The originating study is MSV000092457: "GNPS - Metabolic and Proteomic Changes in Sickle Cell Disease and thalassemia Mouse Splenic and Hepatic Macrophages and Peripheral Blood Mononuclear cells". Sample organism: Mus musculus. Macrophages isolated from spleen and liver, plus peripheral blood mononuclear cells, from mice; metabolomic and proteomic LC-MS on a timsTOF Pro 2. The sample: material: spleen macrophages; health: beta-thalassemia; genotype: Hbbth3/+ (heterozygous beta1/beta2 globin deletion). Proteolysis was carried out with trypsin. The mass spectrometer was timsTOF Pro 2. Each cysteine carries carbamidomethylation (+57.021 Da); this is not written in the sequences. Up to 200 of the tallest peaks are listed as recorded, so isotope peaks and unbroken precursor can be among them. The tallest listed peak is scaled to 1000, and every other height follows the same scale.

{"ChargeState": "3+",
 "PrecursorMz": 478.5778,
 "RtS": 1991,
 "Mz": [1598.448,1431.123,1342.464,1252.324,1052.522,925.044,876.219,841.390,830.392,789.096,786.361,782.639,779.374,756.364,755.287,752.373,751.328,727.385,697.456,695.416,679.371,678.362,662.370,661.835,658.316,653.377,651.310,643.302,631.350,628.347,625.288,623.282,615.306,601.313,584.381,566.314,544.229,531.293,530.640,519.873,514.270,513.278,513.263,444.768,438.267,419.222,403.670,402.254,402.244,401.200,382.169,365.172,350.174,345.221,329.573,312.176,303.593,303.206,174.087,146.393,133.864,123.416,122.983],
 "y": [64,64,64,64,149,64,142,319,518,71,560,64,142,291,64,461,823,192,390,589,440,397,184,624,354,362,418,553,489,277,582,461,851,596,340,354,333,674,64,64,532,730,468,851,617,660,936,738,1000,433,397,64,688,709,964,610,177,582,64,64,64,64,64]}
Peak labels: 345.221 y3; 402.244 y4; 513.278 y5-H2O; 514.270 y5-NH3; 531.293 y5; 544.229 internal-YHGW; 615.306 a5; 625.288 b5-H2O; 643.302 b5; 678.362 y6
Interpretation: VYHGWLFEGLGR
Posterior probability: 0.90
Elemental formula: C69H96N18O16
Calculated mass: 1432.7252 Da
Mass error: -9.5 ppm
Intensity explained: 25%
Backbone bonds with an ion: 5 of 11
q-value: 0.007
Order not fixed by the main ion series: V1-W5, L10-R12